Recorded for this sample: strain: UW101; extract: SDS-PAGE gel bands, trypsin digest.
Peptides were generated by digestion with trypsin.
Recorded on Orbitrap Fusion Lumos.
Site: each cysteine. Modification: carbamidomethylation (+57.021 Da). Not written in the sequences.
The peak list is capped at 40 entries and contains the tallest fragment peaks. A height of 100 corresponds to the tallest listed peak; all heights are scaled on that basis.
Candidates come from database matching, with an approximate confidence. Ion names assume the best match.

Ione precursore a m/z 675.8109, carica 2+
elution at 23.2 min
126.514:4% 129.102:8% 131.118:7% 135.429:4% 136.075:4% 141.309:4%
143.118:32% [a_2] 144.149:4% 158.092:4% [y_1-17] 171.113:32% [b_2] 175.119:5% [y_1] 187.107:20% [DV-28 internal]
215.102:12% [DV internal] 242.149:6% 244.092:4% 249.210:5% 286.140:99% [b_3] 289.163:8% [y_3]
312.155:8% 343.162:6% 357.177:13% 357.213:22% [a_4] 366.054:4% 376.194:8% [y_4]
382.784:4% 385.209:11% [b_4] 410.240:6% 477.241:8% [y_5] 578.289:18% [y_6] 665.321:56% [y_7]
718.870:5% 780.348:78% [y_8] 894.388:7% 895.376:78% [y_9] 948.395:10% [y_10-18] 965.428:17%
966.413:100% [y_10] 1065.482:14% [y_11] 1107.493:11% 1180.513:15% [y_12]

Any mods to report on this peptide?
Yes, as follows: deamidation on N7.

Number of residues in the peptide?
A total of 14 residues.

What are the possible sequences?
GLDVADN(deam)STTSGGR
Assignment confidence: almost certain
Next best: none

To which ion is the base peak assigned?
The ion y_10 accounts for m/z 966.413: the last 10 residues (ADNSTTSGGR), charge 1+.

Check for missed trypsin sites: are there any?
None were missed.

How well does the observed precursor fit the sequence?
We calculate m/z 675.8102, so the error is +1.0 ppm.

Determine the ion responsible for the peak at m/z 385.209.
The peak at m/z 385.209 is assigned to b_4, which represents the first 4 residues (GLDV), charge 1+.